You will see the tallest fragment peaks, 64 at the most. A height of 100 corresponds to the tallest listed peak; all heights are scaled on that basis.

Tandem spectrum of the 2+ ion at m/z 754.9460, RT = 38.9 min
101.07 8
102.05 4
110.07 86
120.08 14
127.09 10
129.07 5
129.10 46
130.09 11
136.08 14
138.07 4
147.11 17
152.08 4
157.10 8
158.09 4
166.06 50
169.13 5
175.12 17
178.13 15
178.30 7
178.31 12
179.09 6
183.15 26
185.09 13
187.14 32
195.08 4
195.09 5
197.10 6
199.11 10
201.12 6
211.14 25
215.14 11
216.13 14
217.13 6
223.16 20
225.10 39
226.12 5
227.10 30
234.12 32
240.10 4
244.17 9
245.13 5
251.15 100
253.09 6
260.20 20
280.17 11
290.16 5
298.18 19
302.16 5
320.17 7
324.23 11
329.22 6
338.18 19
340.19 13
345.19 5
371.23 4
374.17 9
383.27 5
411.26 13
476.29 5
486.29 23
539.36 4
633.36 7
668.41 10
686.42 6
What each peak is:
147.11: y1
260.20: y2
486.29: y4
633.36: y5
251.15: b2
338.18: b3
129.10: y1-18
130.09: y1-17
371.23: y3-18
320.17: b3-18
223.16: a2
280.17: SPI-18 internal
298.18: SPI internal
324.23: PIL internal
329.22: LSK internal
340.19: PEL internal
374.17: FPE internal
411.26: SPIL internal
476.29: LSKF internal
539.36: PILSK internal
686.42: PILSKF internal
102.05: imm. E
110.07: imm. H
120.08: imm. F
Peptide: IHSPILSKFPELK [0.99]
PTMs: none
Chemical formula: C72H117N17O18
Mass error: +0.8 ppm
Backbone bonds with an ion: 6 of 12
Neutral mass: 1507.877 Da

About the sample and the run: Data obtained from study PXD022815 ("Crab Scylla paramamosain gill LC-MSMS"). This one is from Scylla paramamosain. The peptides come from proteins digested with trypsin. Data were collected with HCD fragmentation on Orbitrap Fusion Lumos.